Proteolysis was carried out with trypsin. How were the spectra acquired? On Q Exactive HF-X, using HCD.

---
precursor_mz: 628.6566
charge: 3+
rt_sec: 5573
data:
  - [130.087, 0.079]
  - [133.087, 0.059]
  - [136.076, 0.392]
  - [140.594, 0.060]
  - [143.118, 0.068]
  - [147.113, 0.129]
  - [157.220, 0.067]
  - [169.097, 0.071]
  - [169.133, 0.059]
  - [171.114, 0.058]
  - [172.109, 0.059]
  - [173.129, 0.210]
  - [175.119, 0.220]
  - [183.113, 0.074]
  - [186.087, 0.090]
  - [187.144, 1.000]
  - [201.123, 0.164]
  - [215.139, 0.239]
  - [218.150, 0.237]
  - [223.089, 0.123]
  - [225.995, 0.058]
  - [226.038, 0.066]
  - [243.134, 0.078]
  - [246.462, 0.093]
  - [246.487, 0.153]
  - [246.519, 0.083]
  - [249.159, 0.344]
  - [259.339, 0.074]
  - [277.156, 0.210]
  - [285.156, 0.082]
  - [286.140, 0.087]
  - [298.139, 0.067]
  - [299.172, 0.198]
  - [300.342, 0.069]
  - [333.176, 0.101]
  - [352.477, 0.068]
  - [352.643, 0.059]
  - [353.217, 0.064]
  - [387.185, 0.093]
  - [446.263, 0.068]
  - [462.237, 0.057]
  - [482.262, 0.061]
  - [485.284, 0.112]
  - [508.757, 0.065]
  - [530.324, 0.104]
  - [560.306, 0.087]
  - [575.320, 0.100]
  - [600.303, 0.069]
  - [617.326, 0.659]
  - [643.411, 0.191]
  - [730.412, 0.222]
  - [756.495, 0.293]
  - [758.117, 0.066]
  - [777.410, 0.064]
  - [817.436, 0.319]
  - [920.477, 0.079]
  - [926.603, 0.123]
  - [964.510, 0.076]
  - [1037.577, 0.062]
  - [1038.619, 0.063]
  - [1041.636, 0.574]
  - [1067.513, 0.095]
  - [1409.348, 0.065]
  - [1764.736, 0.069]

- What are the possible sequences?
  IYLGQLECFSLGNLDAK (0.99)

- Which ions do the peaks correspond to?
  y1-NH3: 130.09
Imm-Y: 136.08
y1: 147.11
y2-NH3: 201.12
y2: 218.15
a2: 249.16
b2: 277.16
internal LGN: 285.16
internal LGQ: 299.17
y3: 333.18
y4: 446.26
internal YLGQ: 462.24
y5: 560.31
b5: 575.32
y6-NH3: 600.30
y6: 617.33
y7: 730.41
b7: 817.44
y9: 964.51
b9: 1067.51